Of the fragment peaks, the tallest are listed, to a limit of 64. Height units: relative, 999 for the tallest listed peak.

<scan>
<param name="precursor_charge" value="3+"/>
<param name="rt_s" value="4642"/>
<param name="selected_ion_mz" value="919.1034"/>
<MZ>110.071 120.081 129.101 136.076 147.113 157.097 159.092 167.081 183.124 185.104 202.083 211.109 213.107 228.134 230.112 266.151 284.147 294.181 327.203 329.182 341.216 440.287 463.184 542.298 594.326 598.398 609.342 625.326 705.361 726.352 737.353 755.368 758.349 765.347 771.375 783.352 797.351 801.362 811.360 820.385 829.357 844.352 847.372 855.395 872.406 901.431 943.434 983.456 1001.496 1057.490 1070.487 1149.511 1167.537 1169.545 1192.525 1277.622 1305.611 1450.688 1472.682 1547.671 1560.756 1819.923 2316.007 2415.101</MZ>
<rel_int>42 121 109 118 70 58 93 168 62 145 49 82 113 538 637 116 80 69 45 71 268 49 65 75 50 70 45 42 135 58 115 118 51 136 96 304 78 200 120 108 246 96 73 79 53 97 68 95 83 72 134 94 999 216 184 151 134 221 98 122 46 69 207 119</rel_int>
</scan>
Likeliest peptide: INIVWEDDANLPSVPSYDYFTFK plus a sodium ion in place of a proton (+21.982 Da), site not determined
P(correct): 0.90
Measured neutral mass: 2754.288 Da
Fragment matches: F immonium 120.081; y1-H2O 129.101; Y immonium 136.076; y1 147.113; W immonium 159.092; b2-NH3 211.109; b2 228.134; y2 294.181; NIV internal 327.203; b3 341.216; b4 440.287; PSYD internal 463.184; y4 542.298; b5-NH3 609.342; y5 705.361; y6 820.385; y16++ 943.434; y7 983.456; y8 1070.487; y9 1167.537; b10 1192.525; a11 1277.622; b11 1305.611; y12 1450.688; y19 2316.007; y20 2415.101

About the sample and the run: Proteolysis was carried out with trypsin.